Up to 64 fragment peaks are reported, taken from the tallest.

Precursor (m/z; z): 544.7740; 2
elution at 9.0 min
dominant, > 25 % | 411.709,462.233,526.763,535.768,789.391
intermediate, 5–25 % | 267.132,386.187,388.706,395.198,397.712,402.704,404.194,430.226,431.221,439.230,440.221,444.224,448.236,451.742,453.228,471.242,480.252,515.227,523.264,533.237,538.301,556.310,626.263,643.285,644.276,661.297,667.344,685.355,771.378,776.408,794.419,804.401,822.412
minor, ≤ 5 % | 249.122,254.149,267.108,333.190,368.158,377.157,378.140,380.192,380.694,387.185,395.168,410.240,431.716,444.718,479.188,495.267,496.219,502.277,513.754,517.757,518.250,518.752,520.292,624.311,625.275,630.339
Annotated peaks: 535.768 is precursor-H2O²⁺; 462.233 is b8²⁺; 411.709 is b7²⁺; 789.391 is y6; 453.228 is b8-H2O²⁺; 402.704 is b7-H2O²⁺; 822.412 is b7; 267.132 is y2; 661.297 is y5; 471.242 is y8-H2O²⁺; 480.252 is y8²⁺; 643.285 is y5-H2O; 685.355 is b6; 804.401 is b7-H2O; 386.187 is y3-H2O; 667.344 is b6-H2O; 404.194 is y3; 644.276 is y5-NH3; 771.378 is y6-H2O; 538.301 is b5-H2O; 395.198 is y6²⁺; 794.419 is a7; 523.264 is internal KQEH; 533.237 is y4; 515.227 is y4-H2O; 451.742 is y7²⁺; 556.310 is b5; 496.219 is internal QEHT; 395.168 is internal QEH; 249.122 is y2-H2O; 267.108 is internal EH; 410.240 is b4-H2O; 377.157 is internal QEH-H2O; 368.158 is internal EHT
Putative peptide: EGIKQEHTF
Match probability: 0.99
PTMs: none | Mass error: +3.3 ppm | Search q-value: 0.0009 | Measured neutral mass: 1087.533 Da | Residues whose order the peaks leave open: none

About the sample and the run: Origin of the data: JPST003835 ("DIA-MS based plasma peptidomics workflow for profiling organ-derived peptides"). The biological source of the sample is Mus musculus. Sample conditions: material: plasma; extract: endogenous peptide extract. Keep in mind that nobody digested this sample with a protease before measuring it. Instrument for these spectra: timsTOF HT.